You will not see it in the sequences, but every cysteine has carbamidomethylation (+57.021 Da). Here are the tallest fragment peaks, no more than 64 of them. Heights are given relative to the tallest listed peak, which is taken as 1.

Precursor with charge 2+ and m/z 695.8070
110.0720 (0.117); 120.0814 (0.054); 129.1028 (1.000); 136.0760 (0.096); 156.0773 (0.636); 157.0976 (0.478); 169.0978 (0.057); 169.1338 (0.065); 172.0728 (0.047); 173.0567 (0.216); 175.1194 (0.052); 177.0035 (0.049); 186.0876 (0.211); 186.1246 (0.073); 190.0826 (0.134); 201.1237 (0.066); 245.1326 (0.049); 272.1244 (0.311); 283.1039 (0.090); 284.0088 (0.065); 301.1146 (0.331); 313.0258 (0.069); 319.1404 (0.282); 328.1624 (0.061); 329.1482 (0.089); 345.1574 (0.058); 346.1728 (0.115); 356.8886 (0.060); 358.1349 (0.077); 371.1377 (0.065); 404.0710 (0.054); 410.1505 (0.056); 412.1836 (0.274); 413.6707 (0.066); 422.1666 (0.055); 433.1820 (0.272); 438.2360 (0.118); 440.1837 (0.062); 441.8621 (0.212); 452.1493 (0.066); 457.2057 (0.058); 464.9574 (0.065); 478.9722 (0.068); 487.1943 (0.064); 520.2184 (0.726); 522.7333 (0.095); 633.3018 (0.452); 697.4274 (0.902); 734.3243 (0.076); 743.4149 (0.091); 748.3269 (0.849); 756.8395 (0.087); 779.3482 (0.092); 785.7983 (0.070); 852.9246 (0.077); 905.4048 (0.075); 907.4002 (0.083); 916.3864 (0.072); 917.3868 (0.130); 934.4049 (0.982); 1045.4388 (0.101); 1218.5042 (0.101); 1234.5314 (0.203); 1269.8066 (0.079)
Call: GVDGQWDLSNYH
Est. probability: 0.99
Competing matches: none found
Mass error: +3.2 ppm
Intensity explained: 67%
Backbone bonds with an ion: 10 of 11
From protein: C-Jun-amino-terminal kinase-interacting protein 4 (SPAG9, O60271)
Species: Homo sapiens
Order not shown by the fragments: G1-V2
Interpreted peaks: imm. H at 110.07; a2 at 129.10; imm. Y at 136.08; y1 at 156.08; b2 at 157.10; DG internal at 173.06; GQ internal at 186.09; LS internal at 201.12; b3 at 272.12; DGQ internal at 301.11; y2 at 319.14; b4 at 329.15; y3 at 433.18; b5-NH3 at 440.18; b5 at 457.21; DGQW internal at 487.19; y4 at 520.22; y8-H2O++ at 522.73; y5 at 633.30; y6 at 748.33; y7-H2O at 916.39; y7-NH3 at 917.39; y7 at 934.40; y8-NH3 at 1045.44; b11-NH3 at 1218.50; y10 at 1234.53

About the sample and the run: The sample analysed here came from Homo sapiens. Fragment ions were generated by HCD.